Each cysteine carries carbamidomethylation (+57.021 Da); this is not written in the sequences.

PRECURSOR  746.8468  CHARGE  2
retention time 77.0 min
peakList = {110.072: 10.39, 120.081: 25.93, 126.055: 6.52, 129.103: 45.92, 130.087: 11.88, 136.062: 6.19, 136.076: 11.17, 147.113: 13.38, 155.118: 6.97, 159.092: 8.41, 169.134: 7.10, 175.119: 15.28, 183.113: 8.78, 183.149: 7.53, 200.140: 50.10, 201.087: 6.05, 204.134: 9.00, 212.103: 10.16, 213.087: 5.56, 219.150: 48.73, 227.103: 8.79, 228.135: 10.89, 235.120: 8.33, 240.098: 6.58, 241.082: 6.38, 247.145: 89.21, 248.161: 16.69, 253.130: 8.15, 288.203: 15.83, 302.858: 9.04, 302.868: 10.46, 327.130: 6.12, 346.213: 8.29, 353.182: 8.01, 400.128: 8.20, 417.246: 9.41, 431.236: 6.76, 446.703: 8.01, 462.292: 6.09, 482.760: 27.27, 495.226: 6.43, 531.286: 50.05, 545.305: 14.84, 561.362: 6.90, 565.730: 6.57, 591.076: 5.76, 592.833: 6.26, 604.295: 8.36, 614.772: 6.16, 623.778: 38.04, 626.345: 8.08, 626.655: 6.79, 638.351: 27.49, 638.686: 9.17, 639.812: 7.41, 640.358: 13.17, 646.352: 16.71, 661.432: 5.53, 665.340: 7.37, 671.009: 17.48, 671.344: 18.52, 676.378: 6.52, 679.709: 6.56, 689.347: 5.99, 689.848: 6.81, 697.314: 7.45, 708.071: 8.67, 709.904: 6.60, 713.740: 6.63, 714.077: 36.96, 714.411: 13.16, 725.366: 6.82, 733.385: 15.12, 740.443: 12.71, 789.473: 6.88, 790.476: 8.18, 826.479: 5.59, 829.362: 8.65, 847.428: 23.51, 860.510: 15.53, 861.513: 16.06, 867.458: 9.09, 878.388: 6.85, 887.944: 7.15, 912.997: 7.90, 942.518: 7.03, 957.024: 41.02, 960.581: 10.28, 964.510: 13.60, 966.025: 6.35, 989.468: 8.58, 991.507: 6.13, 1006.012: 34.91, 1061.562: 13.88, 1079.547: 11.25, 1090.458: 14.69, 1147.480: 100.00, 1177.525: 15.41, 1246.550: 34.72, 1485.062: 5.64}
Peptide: VFVGY[Phospho]NSTGAELR [99%]
Formula: C63H98N17O23P | Monoisotopic mass: 1491.6759 Da | Precursor error: +2.1 ppm | Explained intensity: 35% | Cleavages seen: 11 of 12 | Measured neutral mass: 1491.679 Da | Order not shown by the fragments: G9-A10
Identified fragments:
175.119,y1
288.203,y2
417.246,y3
545.305,y5
646.352,y6
733.385,y7
847.428,y8
1090.458,y9
1147.480,y10
1246.550,y11
623.778,y11++
697.314,y12++
247.145,b2
346.213,b3
565.730,y10-NH3++
614.772,y11-H2O++
219.150,a2
400.128,VGY[Phospho] internal
120.081,imm F
136.076,imm Y

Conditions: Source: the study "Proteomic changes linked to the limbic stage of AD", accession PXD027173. Sample origin: Homo sapiens. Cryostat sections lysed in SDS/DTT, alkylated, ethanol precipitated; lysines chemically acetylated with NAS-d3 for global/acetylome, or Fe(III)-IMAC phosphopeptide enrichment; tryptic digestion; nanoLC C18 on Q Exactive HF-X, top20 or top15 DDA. Sample details: material: brain tissue, entorhinal cortex; clinical group: Alzheimer's disease (Braak stage III-IV); extract: Fe(III)-IMAC phosphopeptide enrichment. Proteolysis: trypsin. Peptides were fragmented with HCD.